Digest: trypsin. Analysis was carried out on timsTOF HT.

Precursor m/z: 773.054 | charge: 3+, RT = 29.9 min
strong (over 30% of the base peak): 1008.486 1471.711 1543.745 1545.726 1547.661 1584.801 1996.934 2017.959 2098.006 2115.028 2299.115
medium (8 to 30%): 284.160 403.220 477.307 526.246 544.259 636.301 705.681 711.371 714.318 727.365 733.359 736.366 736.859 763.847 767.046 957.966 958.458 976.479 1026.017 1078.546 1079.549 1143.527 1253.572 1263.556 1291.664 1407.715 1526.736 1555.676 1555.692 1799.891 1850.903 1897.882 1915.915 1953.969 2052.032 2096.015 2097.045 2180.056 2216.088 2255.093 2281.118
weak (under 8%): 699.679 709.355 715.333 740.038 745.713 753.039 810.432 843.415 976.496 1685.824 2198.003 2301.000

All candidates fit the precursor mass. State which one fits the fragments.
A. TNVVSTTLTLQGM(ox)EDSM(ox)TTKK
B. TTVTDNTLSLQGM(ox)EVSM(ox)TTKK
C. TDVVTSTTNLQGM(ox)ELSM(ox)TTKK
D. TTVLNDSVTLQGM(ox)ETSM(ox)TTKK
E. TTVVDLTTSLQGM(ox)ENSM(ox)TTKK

Choice B, TTVTDNTLSLQGM(ox)EVSM(ox)TTKK. Number of matched b and y ions: 3 for A, 16 for B, 3 for C, 5 for D and 5 for E.

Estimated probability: 99%
What each peak is:
b_3-18: 284.16
b_4: 403.22
y_4: 477.31
y_11(2+): 636.30
y_19(3+): 705.68
y_6: 711.37
b_7-18: 715.33
y_13-18(2+): 727.37
y_13(2+): 736.37
prec-18(3+): 767.05
y_7: 810.43
y_15(2+): 843.42
y_17(2+): 957.97
y_18(2+): 1008.49
y_10: 1143.53
y_11-18: 1253.57
y_13-64: 1407.72
y_13: 1471.71
y_14: 1584.80
y_15: 1685.82
y_16: 1799.89
y_17-17: 1897.88
y_19-18: 2097.05
y_19-17: 2098.01
y_19: 2115.03
y_20: 2216.09